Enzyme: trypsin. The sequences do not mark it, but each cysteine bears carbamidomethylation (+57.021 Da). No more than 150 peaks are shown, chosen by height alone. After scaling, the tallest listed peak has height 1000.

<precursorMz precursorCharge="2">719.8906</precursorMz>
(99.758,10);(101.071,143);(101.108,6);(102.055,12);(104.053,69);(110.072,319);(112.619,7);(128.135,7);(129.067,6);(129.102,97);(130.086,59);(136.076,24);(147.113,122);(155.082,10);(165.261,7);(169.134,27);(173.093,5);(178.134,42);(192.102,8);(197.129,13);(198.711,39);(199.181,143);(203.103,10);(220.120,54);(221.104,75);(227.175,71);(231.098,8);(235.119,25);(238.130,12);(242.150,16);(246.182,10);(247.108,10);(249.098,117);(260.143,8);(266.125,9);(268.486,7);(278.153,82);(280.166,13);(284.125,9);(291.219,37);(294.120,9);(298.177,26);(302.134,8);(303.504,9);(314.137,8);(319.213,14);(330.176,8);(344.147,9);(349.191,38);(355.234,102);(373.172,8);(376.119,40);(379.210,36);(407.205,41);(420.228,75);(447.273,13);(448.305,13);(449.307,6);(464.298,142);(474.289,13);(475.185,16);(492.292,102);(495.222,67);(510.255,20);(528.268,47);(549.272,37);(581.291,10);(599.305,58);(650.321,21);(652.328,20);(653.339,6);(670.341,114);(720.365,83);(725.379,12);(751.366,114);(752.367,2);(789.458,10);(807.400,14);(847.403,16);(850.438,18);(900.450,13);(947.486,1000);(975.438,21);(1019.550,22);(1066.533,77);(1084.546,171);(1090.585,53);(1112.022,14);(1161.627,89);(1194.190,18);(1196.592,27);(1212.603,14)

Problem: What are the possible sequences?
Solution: IIQHPVTTEAAMK
Match confidence: 99%

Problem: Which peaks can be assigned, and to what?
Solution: [(101.071, "Imm-Q"), (101.108, "Imm-K"), (102.055, "Imm-E"), (104.053, "Imm-M"), (110.072, "Imm-H"), (129.102, "y1-18"), (130.086, "y1-17"), (147.113, "y1"), (169.134, "int(PV-28)"), (197.129, "int(PV)"), (199.181, "a2"), (203.103, "int(TT)"), (227.175, "b2"), (231.098, "int(TE)"), (235.119, "int(HP)"), (238.130, "int(QH-28)"), (242.150, "int(IQ)"), (260.143, "y2-18"), (266.125, "int(QH)"), (278.153, "y2"), (280.166, "int(PVT-18)"), (284.125, "int(TEA-18)"), (298.177, "int(PVT)"), (302.134, "int(TEA)"), (349.191, "y3"), (355.234, "b3"), (373.172, "int(TEAA)"), (379.210, "int(IQH)"), (420.228, "y4"), (464.298, "a4"), (492.292, "b4"), (528.268, "int(PVTTE)"), (549.272, "y5"), (599.305, "int(PVTTEA)"), (650.321, "y6"), (751.366, "y7"), (752.367, "y7 isotope"), (789.458, "b7"), (850.438, "y8"), (947.486, "y9"), (1019.550, "b9"), (1066.533, "y10-18"), (1084.546, "y10"), (1090.585, "b10"), (1161.627, "b11"), (1212.603, "y11")]